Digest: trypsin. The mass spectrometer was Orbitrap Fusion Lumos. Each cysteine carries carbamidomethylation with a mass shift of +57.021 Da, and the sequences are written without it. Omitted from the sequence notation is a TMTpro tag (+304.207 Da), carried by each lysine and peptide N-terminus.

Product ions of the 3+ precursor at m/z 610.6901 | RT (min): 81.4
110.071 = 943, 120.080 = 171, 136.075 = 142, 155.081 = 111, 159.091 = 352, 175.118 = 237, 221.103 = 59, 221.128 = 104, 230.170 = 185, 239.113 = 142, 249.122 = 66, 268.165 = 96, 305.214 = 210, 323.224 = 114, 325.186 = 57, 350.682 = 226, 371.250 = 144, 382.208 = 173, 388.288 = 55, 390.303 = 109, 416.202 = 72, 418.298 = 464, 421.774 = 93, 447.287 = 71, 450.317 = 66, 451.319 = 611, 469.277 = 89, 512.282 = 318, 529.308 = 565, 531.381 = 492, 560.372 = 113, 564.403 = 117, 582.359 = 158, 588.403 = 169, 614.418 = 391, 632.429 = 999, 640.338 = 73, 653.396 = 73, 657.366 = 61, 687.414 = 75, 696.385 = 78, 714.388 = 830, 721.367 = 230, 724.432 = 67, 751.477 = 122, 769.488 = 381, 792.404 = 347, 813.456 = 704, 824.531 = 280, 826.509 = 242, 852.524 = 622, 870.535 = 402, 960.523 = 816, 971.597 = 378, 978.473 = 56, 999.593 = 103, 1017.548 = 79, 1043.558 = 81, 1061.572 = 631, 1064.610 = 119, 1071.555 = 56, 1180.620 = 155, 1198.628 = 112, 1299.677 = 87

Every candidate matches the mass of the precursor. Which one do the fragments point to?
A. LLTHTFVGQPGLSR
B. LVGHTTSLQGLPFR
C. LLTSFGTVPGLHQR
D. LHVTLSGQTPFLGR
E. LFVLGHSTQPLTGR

(A)
Ion matches (b and y): 14 for A, 2 for B, 6 for C, 2 for D and 3 for E.

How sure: almost certain, 99%
Identified fragments:
ion	m/z
y1	175.12
y5	529.31
y6	657.37
y7	714.39
y8	813.46
y9	960.52
y10	1061.57
y11	1198.63
y12	1299.68
b1	418.30
b2	531.38
b3	632.43
b4	769.49
b5	870.54
y5-NH3	512.28
y6-NH3	640.34
y10-H2O	1043.56
y11-H2O	1180.62
b3-H2O	614.42
b4-H2O	751.48
b5-H2O	852.52
b6-H2O	999.59
a1	390.30
PG internal	155.08
TH-H2O internal	221.10
TF-CO internal	221.13
TH internal	239.11
TF internal	249.12
PGL internal	268.17
VGQP internal	382.21
immonium H	110.07
immonium F	120.08
intact tag	305.21
Further peaks fit a co-eluting peptide: EGTEAWEAAMK (3+, m/z 610.99): y1 451.32, y2 582.36, y3 653.40, b4 721.37, y4 724.43, b5 792.40